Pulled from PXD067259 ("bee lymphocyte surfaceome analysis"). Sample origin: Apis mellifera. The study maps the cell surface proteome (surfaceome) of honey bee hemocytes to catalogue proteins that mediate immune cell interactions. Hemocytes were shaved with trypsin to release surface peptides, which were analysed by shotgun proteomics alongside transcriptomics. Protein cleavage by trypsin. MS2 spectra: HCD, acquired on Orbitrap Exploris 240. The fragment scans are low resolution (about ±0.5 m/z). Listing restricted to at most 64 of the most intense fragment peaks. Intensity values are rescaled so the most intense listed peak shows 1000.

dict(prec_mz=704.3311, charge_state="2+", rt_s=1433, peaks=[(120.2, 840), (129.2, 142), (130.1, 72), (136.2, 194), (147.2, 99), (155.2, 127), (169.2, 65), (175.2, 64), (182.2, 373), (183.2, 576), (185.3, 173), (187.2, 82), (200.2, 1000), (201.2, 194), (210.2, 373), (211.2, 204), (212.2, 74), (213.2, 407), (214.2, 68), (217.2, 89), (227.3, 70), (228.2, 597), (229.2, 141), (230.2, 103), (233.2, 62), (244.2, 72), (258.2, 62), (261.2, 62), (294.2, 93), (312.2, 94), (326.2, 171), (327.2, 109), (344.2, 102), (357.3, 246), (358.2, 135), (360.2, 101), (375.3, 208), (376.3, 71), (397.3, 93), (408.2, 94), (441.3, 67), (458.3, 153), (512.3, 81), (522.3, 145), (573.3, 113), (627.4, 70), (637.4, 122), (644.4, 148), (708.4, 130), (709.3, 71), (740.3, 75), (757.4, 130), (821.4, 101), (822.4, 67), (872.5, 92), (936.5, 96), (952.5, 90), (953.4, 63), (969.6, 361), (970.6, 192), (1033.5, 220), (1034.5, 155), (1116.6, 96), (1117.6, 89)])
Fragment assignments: y1 = 147.2 | y2 = 294.2 | y3 = 408.2 | y4 = 522.3 | y5 = 637.4 | y6 = 708.4 | y7 = 821.4 | y8 = 936.5 | y9 = 1033.5 | b2 = 228.2 | b3 = 375.3 | y1-H2O = 129.2 | b2-H2O = 210.2 | b3-H2O = 357.3 | a2 = 200.2 | imm. F = 120.2 | b3 13C = 376.3 | y6 13C = 709.3 | y7 13C = 822.4 | y9 13C = 1034.5
Ranking:
1) QVFPDLADNNM[+15.9949]K	confident, 99%
Mods: oxidation on M11
Chemical formula: C60H94N16O21S
Monoisotopic mass: 1406.6500 Da
Precursor mass error: -1.7 ppm
Matched intensity: 45%
Protein match: Adipocyte plasma membrane-associated protein (LOC552536, A0A7M7GAJ0)
Position in protein: 400-411
Protein's organism: Apis mellifera
Observed mass: 1406.648 Da